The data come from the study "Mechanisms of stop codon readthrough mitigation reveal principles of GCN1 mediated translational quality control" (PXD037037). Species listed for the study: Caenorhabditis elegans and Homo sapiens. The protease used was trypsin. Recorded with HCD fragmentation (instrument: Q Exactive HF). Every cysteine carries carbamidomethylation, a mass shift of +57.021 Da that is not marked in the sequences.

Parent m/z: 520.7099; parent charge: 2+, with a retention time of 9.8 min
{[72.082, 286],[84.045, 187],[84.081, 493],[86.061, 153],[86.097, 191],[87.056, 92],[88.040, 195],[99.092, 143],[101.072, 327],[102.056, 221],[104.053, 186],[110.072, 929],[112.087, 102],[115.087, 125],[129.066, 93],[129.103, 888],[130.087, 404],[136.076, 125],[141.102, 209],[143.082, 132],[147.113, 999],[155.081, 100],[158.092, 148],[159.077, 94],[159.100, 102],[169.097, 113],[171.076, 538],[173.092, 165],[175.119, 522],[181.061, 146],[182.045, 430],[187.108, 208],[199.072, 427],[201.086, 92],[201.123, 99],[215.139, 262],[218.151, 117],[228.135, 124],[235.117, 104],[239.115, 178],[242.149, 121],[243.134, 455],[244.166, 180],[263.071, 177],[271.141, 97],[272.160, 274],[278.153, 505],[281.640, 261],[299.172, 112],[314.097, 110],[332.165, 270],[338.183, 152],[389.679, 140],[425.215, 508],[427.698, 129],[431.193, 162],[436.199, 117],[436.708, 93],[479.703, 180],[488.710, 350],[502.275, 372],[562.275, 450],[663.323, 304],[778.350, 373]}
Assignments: y1 (175.119), y2 (338.183), y3 (425.215), y4 (562.275), y4++ (281.640), y5 (663.323), y5++ (332.165), y6 (778.350), y6++ (389.679), b2 (263.071), y1-NH3 (158.092), b2-CH4SO (199.072), b3-CH4SO (314.097), a1 (88.040), precursor-CH4SO++ (488.710), imm(M) (104.053), imm(H) (110.072), imm(R-NH3) (112.087), imm(Y) (136.076)
Peptide: DM[Oxidation]DTHSYR (0.99)
Mods: oxidation on M2 | Chemical formula: C41H61N13O17S | Calculated mass: 1039.4029 Da | Error: +2.2 ppm | Intensity explained: 35% | Bond coverage: 6 of 7 | Order not shown by the fragments: D1-M2